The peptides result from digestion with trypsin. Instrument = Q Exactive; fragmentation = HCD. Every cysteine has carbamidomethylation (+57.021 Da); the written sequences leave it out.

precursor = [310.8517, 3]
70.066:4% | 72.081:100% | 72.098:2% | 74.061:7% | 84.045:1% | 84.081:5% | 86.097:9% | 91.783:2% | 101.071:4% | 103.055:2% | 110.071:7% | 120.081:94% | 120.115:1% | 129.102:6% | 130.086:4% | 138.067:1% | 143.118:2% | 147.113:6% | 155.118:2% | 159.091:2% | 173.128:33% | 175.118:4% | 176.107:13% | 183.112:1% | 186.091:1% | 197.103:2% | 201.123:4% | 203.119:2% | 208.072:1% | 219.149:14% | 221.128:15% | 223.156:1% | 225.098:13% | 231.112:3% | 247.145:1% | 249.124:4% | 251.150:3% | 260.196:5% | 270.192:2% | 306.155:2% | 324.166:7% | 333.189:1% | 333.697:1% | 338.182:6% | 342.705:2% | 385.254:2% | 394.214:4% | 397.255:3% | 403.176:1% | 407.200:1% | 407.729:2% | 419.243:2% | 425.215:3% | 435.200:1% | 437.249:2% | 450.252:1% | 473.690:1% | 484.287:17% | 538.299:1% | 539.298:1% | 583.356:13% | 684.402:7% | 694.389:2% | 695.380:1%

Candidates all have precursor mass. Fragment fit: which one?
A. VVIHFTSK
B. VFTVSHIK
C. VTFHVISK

Answer: B
Looking at matched b and y ions, we get 2 for A, 9 for B and 4 for C.

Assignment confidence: firm, 99%
Interpreted peaks:
72.081 Imm-V
74.061 y_1 2+
84.081 Imm-K-NH3
86.097 Imm-L/I
110.071 Imm-H
120.081 Imm-F
129.102 y_1-H2O
130.086 y_1-NH3
147.113 y_1
173.128 TV-CO internal
183.112 TV-H2O internal
197.103 SH-CO internal
201.123 TV internal
219.149 a_2
221.128 FT-CO internal
223.156 HI-CO internal
225.098 SH internal
231.112 FT-H2O internal
247.145 b_2
249.124 FT internal
251.150 HI internal
260.196 y_2
306.155 VSH-H2O internal
324.166 VSH internal
333.697 y_6-H2O 2+
338.182 SHI internal
342.705 y_6 2+
397.255 y_3
407.729 y_7-NH3 2+
425.215 TVSH internal
437.249 VSHI internal
484.287 y_4
583.356 y_5
684.402 y_6